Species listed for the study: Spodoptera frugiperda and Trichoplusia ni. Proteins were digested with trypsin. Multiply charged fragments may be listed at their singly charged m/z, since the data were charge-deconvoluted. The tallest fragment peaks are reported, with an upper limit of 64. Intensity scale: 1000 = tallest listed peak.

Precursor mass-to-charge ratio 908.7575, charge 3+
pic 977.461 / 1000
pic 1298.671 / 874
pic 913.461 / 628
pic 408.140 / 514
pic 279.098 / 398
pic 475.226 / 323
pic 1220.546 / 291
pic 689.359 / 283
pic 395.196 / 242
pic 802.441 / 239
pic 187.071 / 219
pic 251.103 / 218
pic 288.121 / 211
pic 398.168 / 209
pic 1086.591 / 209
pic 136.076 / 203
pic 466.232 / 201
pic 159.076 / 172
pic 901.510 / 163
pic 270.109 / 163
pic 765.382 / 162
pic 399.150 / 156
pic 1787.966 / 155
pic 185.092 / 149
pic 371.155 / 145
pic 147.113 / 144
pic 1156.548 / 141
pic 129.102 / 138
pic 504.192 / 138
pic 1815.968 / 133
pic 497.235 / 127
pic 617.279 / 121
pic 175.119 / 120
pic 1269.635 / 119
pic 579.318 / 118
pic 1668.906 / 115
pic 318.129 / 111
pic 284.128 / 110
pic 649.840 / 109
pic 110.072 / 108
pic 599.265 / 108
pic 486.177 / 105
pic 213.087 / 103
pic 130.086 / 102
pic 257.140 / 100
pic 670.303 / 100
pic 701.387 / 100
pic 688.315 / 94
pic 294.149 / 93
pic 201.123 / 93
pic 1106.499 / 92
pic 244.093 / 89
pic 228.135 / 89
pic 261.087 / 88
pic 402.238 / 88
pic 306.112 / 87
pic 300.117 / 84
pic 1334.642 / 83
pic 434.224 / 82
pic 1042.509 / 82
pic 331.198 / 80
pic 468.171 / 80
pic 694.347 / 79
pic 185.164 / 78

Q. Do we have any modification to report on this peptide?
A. Affirmative: oxidation on M13 and oxidation on M25.

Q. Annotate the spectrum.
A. y1-H2O at 129.10; y1-NH3 at 130.09; y1 at 147.11; a2 at 159.08; b2 at 187.07; b3-H2O at 270.11; b3 at 288.12; y2 at 294.15; internal TTD-H2O at 300.12; internal GTM(+15.99) at 306.11; internal TTD at 318.13; y3-CH4SO at 331.20; b4-H2O at 371.16; y3 at 395.20; internal PDAD at 399.15; y4-CH4SO at 402.24; y4 at 466.23; b5-H2O at 486.18; b5 at 504.19; y5 at 579.32; b6-H2O at 599.27; b6 at 617.28; b7-H2O at 670.30; b7 at 688.32; y6 at 694.35; y7-CH4SO at 701.39; y7 at 765.38; y9-CH4SO at 913.46; y9 at 977.46; y10-CH4SO at 1042.51; y10 at 1106.50; y11-CH4SO at 1156.55; y11 at 1220.55; y12-CH4SO at 1269.64

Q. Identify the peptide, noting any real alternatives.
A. DATTDLAADLGTM(+15.99)VINEPDADLATM(+15.99)K - 99%

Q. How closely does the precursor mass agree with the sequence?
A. theoretical_mz=908.7579; error=-0.4 ppm.

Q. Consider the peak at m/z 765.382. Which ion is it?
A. The peak at m/z 765.382 belongs to y7, i.e. the last 7 residues (ADLATMK), charge 1+.

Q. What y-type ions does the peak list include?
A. y1, y2, y3, y4, y5, y6, y7, y9, y10 and y11.